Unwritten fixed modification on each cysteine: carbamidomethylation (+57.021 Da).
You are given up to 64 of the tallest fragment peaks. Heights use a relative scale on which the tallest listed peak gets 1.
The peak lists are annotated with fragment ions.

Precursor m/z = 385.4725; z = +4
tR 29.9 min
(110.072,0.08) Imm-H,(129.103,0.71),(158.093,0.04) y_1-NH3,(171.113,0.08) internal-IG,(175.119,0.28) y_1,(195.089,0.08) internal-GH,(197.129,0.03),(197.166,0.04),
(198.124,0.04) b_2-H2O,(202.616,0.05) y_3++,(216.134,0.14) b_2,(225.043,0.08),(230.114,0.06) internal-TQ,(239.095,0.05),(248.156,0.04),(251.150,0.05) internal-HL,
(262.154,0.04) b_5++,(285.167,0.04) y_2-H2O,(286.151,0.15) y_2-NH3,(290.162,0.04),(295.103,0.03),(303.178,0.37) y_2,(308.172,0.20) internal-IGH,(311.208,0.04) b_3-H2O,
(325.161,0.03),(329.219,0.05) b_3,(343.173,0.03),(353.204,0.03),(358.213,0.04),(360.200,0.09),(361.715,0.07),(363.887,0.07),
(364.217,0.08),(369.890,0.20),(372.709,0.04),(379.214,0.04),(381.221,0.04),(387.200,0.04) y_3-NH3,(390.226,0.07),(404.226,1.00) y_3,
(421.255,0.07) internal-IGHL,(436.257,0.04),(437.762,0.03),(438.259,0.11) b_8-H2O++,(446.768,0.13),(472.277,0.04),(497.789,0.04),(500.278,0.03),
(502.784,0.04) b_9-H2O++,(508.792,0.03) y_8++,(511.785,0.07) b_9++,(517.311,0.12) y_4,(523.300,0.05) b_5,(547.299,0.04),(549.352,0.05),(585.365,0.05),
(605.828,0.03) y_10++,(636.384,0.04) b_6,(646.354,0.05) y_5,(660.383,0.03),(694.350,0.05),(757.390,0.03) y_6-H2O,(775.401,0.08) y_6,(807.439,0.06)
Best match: SKIGHLKEEITQR, 0.98
Formula: C66H115N21O21
Error: +2.1 ppm
Protein: Kinesin-like protein KIF6 (KIF6, Q6ZMV9)
Order taken from the database: S1-K2, G4-H5

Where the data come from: Sampled organism(s): Homo sapiens. The proteins were cleaved with trypsin. How were the ions fragmented? By HCD.